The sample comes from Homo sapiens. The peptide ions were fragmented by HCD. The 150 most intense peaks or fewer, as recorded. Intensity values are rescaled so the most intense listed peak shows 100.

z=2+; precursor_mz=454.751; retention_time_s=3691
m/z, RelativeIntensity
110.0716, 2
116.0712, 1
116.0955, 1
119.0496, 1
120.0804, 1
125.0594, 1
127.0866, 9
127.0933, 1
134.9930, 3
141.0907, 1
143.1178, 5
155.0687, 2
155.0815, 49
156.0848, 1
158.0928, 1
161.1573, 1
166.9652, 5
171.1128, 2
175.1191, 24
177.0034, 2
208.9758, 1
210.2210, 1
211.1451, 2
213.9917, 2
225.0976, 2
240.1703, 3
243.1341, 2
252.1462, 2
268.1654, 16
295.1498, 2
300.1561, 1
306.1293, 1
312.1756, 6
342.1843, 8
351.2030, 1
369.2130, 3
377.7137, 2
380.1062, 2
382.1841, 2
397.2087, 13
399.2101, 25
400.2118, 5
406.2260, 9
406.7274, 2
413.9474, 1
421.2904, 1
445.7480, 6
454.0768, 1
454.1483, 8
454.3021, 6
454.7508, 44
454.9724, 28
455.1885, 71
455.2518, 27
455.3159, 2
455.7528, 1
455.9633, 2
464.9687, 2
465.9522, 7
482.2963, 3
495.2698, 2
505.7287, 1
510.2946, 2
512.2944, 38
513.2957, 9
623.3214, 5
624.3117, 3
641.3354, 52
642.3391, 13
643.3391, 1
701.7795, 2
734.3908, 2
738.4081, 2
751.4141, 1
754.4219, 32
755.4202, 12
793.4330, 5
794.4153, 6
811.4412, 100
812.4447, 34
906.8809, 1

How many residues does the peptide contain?
Its length is 8 residues.

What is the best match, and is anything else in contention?
PGLELSHR
Confidence: confident

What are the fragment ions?
110.0716 → imm. H
127.0866 → a_2
143.1178 → internal GL-CO
155.0815 → b_2
156.0848 → b_2 iso1
158.0928 → y_1-NH3
171.1128 → internal GL
175.1191 → y_1
225.0976 → internal SH
240.1703 → a_3
243.1341 → internal LE
268.1654 → b_3
295.1498 → y_2-NH3
300.1561 → internal GLE
312.1756 → y_2
369.2130 → a_4
377.7137 → y_6++
382.1841 → y_3-NH3
397.2087 → b_4
399.2101 → y_3
400.2118 → y_3 iso1
406.2260 → y_7++
406.7274 → y_7++ iso1
445.7480 → precursor-H2O++
454.7508 → precursor++
455.2518 → precursor++ iso1
455.7528 → precursor++ iso2
482.2963 → a_5
495.2698 → y_4-NH3
510.2946 → b_5
512.2944 → y_4
513.2957 → y_4 iso1
623.3214 → y_5-H2O
624.3117 → y_5-NH3
641.3354 → y_5
642.3391 → y_5 iso1
643.3391 → y_5 iso2
734.3908 → b_7
754.4219 → y_6
755.4202 → y_6 iso1
793.4330 → y_7-H2O
794.4153 → y_7-NH3
811.4412 → y_7
812.4447 → y_7 iso1